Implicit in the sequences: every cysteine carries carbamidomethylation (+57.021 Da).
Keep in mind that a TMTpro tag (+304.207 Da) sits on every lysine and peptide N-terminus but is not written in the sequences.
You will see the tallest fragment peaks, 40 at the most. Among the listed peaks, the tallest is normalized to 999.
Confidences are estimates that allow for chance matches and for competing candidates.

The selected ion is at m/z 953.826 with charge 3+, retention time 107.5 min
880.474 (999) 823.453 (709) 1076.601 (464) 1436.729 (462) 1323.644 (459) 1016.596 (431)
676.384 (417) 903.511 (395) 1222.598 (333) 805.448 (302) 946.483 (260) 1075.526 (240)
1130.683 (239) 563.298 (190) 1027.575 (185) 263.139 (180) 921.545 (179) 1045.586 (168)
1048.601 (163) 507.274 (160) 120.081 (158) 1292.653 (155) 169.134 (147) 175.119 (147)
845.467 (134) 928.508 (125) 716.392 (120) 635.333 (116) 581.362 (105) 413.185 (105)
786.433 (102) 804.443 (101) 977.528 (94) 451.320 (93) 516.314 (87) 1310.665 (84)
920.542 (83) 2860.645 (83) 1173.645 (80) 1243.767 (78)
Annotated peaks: 175.119 is y1, 516.314 is y4, 716.392 is y6, 946.483 is y8, 1075.526 is y9, 1222.598 is y10, 1323.644 is y11, 1436.729 is y12, 563.298 is b2, 676.384 is b3, 823.453 is b4, 880.474 is b5, 977.528 is b6, 1076.601 is b7, 1310.665 is b9, 805.448 is b4-H2O, 1292.653 is b9-H2O, 1048.601 is a7, 120.081 is imm. F
Interpretation: EEIFGPVM[+15.9949]SILTFETEAEVLER, 99%
Modifications: oxidation on M8
Matched intensity: 64%
Bonds covered: 15 of 21
Protein: 4-trimethylaminobutyraldehyde dehydrogenase (Aldh9a1, Q9JLJ3)
Protein positions: 390-411
Species: Rattus norvegicus
Observed mass: 2858.456 Da
Order not fixed by the main ion series: E1-E2, M8-S9, T15-E16, A17-E18, V19-E21

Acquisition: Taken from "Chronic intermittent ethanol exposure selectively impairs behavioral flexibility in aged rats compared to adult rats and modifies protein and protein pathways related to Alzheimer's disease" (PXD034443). The sample is from Rattus norvegicus. Conditions of this sample: material: hippocampus; time: young adult (8 weeks old at start); tmt mix: ethanol gavage and water gavage rats; fraction: 1. Proteins were cut into peptides with trypsin. The peptides were measured on Q Exactive HF.